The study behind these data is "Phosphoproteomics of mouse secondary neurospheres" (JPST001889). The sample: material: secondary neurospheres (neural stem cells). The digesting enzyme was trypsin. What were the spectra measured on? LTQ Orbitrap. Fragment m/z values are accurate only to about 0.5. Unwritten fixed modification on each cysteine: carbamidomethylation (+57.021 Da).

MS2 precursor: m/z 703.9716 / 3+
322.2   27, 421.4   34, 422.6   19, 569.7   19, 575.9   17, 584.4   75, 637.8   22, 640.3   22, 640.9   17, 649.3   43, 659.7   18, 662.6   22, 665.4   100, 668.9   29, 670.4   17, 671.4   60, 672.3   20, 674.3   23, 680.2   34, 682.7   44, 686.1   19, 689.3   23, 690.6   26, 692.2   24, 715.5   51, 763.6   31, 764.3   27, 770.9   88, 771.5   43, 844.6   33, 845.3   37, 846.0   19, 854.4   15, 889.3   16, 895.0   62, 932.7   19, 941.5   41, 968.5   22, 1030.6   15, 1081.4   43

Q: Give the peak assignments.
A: 322.2 [y2 +FR], 421.4 [y3 +V], 584.4 [y4 +Y], 715.5 [y5 +M], 844.6 [y6 +E], 770.9 [y13²⁺], 854.4 [y14²⁺ +S(ph)], 941.5 [y16²⁺ +SS], 764.3 [b7], 1081.4 [b10 +GPY], 569.7 [b11²⁺ +G], 845.3 [b15²⁺], 895.0 [b16²⁺ +V], 968.5 [b17²⁺ +F], 932.7 [y16-H2O²⁺], 689.3 [b13-H2O²⁺], 649.3 [b13-H3PO4²⁺ or b6-H2O], 671.4 [prec-H3PO4³⁺]

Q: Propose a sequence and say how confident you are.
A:
#1 DLSSS(ph)PPGPYGQEMYVFR (0.85)
#2 DLS(ph)SSPPGPYGQEMYVFR (0.05)
The peaks do not settle the modification site.

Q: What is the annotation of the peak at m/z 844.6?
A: The peak at m/z 844.6 is the ion y6, which here means the last 6 residues (EMYVFR), charge 1+.

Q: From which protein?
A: 5'-AMP-activated protein kinase subunit beta-2 (Prkab2, Q6PAM0), residues 179 to 196.

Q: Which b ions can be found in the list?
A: b7, b10, b11, b15, b16 and b17.

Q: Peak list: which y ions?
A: y2, y3, y4, y5, y6, y13, y14 and y16.